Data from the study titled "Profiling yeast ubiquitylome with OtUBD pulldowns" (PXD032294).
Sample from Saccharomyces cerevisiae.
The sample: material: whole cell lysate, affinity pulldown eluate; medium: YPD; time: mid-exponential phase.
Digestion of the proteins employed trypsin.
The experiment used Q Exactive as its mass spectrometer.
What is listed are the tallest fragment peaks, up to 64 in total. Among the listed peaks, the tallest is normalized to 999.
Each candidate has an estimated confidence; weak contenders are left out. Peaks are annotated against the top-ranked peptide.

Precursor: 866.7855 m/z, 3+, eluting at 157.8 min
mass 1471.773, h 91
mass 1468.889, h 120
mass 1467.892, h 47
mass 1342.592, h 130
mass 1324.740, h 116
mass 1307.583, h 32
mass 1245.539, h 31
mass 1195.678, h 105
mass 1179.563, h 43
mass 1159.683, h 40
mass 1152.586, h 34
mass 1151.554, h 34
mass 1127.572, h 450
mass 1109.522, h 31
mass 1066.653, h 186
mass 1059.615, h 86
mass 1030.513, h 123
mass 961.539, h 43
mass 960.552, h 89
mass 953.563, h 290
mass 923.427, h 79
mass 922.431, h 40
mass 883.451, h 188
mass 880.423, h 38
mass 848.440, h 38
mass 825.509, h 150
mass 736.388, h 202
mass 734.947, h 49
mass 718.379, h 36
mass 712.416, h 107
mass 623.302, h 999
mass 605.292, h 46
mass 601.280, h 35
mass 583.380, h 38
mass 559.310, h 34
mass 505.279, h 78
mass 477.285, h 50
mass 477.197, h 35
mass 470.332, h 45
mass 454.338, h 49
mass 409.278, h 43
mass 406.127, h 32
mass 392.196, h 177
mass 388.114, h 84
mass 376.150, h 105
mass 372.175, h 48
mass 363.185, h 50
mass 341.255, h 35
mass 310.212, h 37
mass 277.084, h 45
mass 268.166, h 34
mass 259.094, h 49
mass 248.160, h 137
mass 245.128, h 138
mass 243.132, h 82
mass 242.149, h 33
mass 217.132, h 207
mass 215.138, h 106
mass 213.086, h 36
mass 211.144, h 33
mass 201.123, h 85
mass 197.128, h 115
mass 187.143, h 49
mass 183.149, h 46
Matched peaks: 183.15: int IP-28, 211.14: int IP, 215.14: int LE-28, 217.13: int PF-28, 242.15: int LQ, 243.13: int LE, 245.13: int PF, 248.16: y2, 259.09: int EE, 277.08: int EM[+15.9949], 341.26: b3, 363.19: y3, 372.18: int LEE, 376.15: int PYD, 388.11: int EEM[+15.9949]-18, 392.20: int PFF, 406.13: int EEM[+15.9949], 454.34: b4, 477.20: int PYDT, 477.29: b8^2, 505.28: int PFFI, 583.38: b5, 605.29: y5-18, 623.30: y5, 712.42: b6, 718.38: y6-18, 736.39: y6, 825.51: b7, 883.45: y7, 953.56: b8, 1030.51: y8, 1066.65: b9, 1127.57: y9, 1195.68: b10, 1324.74: b11, 1471.77: b12
Peptide call: KLVLEELQLEEM[+15.9949]PFFIPYDTK
Est. probability: 99%
Also possible: none found
Modifications: oxidation on M12 | Share of listed intensity explained: 76% | Observed mass: 2597.335 Da